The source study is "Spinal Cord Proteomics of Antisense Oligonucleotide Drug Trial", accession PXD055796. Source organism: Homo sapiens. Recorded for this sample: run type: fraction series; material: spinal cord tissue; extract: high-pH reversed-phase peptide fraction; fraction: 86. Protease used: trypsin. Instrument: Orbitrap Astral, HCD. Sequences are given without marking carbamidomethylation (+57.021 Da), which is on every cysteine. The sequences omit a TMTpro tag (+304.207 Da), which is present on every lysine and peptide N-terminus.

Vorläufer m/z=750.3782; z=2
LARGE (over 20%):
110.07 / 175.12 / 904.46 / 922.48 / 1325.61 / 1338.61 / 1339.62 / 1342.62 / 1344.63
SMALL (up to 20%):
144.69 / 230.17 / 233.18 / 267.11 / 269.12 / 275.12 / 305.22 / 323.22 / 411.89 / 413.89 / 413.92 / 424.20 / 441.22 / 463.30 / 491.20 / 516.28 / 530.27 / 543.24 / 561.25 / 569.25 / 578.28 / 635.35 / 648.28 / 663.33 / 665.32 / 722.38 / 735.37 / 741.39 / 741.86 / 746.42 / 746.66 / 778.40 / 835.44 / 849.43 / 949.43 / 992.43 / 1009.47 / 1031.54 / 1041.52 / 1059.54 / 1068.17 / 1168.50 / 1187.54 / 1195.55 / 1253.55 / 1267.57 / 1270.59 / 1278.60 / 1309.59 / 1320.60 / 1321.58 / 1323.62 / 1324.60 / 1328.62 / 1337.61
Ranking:
1. WCALSHHER - very strong, 99%
PTMs: only the fixed ones; Molecular formula: C59[13C]7H99N19[15N]2O17S; Calculated mass: 1498.7424 Da; Precursor mass error: -0.4 ppm; Share of listed intensity explained: 37%; Bond coverage: 7 of 8; Protein match: Serotransferrin (TF, P02787); Residues: 363-371; Organism: Homo sapiens; Neutral mass: 1498.742 Da; Residues the ladder does not order: H7-E8
Marked peaks:
m/z 110.07: imm H
m/z 175.12: y1
m/z 922.48: b5
m/z 904.46: b5-H2O
m/z 441.22: y3
m/z 463.30: a1
m/z 741.86: p-NH3^2
m/z 1009.47: y8
m/z 578.28: y4
m/z 424.20: y3-NH3
m/z 305.22: tag ion
m/z 835.44: b4
m/z 663.33: b8^2
m/z 665.32: y5
m/z 849.43: y7
m/z 1059.54: b6
m/z 530.27: b6^2
m/z 648.28: y5-NH3
m/z 1041.52: b6-H2O
m/z 561.25: y4-NH3
m/z 992.43: y8-NH3
m/z 1031.54: a6
m/z 778.40: y6
m/z 491.20: int(SHHE)